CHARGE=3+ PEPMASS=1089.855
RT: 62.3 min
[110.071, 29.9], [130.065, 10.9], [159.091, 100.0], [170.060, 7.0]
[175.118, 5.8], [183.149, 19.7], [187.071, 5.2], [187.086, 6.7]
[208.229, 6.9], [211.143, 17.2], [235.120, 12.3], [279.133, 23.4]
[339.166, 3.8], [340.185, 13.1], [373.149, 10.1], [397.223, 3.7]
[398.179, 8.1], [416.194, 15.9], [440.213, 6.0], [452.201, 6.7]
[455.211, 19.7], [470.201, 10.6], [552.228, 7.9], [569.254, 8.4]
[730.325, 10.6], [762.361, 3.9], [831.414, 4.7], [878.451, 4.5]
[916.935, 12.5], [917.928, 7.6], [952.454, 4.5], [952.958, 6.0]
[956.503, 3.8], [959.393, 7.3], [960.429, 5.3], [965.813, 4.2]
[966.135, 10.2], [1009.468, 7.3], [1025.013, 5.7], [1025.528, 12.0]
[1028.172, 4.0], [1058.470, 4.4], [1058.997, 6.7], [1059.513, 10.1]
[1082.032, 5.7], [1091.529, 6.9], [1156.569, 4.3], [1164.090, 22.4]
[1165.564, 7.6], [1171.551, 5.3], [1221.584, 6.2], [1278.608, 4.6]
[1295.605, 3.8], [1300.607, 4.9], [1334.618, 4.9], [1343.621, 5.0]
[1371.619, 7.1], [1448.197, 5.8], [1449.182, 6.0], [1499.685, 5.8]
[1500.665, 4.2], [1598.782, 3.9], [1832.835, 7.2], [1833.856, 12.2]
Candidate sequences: {"GEWPLEDNPLVNAPHVQAELVNDWQHPY": "99%"}
Formula: C149H211N39O45; Theoretical neutral mass: 3266.5421 Da; Explained intensity: 70%; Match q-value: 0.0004; Measured neutral mass: 3266.543 Da; Peptide ends: one end was not made by the enzyme; Residues the ladder does not order: G1-E2, L5-E6, D7-N8, P9-L10, P14-V16, N22-D23, W24-Q25, P27-Y28
Labelled peaks: 110.071 = Imm-H | 159.091 = Imm-W | 183.149 = int(PL-CO) | 187.071 = b2 | 211.143 = int(PL) | 235.120 = int(PH) | 279.133 = y2 | 340.185 = int(PLE) | 373.149 = b3 | 397.223 = int(WPL) | 398.179 = y3-H2O | 416.194 = y3 | 440.213 = int(DNPL) | 452.201 = int(WQH) | 455.211 = int(PLED) | 470.201 = b4 | 569.254 = int(PLEDN) | 730.325 = y5 | 916.935 = y15^2+ | 952.454 = y16^2+ | 952.958 = y16^2+ 13C | 959.393 = y7 | 1009.468 = y17^2+ | 1058.470 = y8 | 1058.997 = y18^2+ | 1164.090 = y20^2+ | 1171.551 = y9 | 1278.608 = y22^2+ | 1300.607 = y10 | 1334.618 = y23-NH3^2+ | 1371.619 = y11 | 1448.197 = y25^2+ | 1499.685 = y12 | 1832.835 = y15

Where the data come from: Cleaved with trypsin. Which instrument and fragmentation? Q Exactive and HCD.